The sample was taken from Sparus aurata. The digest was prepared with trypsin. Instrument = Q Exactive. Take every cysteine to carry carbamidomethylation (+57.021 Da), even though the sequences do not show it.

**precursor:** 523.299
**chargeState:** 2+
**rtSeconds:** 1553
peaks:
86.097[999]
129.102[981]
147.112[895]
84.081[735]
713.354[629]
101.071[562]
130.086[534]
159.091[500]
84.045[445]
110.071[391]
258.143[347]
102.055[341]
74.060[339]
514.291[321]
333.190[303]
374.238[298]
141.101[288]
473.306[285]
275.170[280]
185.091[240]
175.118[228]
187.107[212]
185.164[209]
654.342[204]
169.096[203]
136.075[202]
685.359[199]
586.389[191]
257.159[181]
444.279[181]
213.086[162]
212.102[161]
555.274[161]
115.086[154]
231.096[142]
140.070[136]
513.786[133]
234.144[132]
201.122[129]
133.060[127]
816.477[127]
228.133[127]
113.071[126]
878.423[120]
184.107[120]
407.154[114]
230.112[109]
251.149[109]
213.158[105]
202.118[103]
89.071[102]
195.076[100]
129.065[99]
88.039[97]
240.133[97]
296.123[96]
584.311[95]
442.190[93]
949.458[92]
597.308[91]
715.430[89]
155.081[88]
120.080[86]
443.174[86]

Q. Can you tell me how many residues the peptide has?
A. It has 9 residues.

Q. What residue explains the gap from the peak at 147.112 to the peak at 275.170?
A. The gap amounts to 128.058; the matching residue is glutamine (Q) at residue mass 128.059.

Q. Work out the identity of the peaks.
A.
  147.112 y1
  275.170 y2
  374.238 y3
  473.306 y4
  586.389 y5
  715.430 y6
  816.477 y7
  230.112 b2
  129.102 y1-18
  130.086 y1-17
  257.159 y2-18
  258.143 y2-17
  212.102 b2-18
  213.086 b2-17
  442.190 b4-18
  443.174 b4-17
  555.274 b5-18
  654.342 b6-18
  101.071 a1
  202.118 a2
  514.291 parent-18(2+)
  74.060 immonium T
  84.045 immonium E-18
  84.081 immonium K-17
  86.097 immonium L/I
  102.055 immonium E

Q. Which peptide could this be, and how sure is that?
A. QTTEIVVQK 0.99

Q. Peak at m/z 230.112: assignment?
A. mz=230.112; ion=b2; description=the first 2 residues (QT), charge 1+

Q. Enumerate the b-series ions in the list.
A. b2.

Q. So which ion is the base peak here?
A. m/z 86.097 is identified as immonium L/I, representing the immonium ion of leucine or isoleucine.